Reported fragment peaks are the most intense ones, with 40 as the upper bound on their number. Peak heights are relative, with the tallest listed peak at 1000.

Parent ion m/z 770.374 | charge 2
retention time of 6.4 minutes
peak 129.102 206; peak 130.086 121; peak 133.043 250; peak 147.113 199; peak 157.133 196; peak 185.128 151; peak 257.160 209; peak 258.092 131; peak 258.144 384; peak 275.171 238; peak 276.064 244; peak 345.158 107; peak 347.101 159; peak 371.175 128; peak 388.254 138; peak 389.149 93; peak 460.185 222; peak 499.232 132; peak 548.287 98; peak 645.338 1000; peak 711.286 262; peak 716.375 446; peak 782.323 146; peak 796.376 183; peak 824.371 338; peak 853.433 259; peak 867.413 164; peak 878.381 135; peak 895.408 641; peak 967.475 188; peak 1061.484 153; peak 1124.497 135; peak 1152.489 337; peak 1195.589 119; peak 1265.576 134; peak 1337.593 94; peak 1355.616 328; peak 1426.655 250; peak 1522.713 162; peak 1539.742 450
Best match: LAC[Carbamidomethyl]DLNHAPC[Carbamidomethyl]IQK
Confidence: very high, 99%
Modifications: carbamidomethylation on C3 and carbamidomethylation on C10; Calculated monoisotopic mass: 1538.7334 Da; Backbone bonds with an ion: 12 of 12; Precursor neutral mass: 1538.733 Da; Residues the ladder does not order: none
Annotation: y1-H2O 129.10 | y1-NH3 130.09 | imm. C(cam) 133.04 | y1 147.11 | a2 157.13 | b2 185.13 | y2-H2O 257.16 | int PC[Carbamidomethyl] 258.09 | y2-NH3 258.14 | y2 275.17 | int C[Carbamidomethyl]D 276.06 | b3 345.16 | int AC[Carbamidomethyl]D 347.10 | int PC[Carbamidomethyl]I 371.18 | y3 388.25 | int C[Carbamidomethyl]DL 389.15 | b4 460.19 | int PC[Carbamidomethyl]IQ 499.23 | y4 548.29 | y5 645.34 | y6 716.38 | a7 796.38 | b7 824.37 | y7 853.43 | a8 867.41 | b8-NH3 878.38 | b8 895.41 | y8 967.48 | a10 1124.50 | b10 1152.49 | y10 1195.59 | b11 1265.58 | y11 1355.62 | y12 1426.66 | prec 1539.74

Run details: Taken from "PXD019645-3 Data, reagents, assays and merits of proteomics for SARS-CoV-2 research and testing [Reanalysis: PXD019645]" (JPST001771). The peptides come from proteins digested with trypsin. The data come from Orbitrap Fusion Lumos.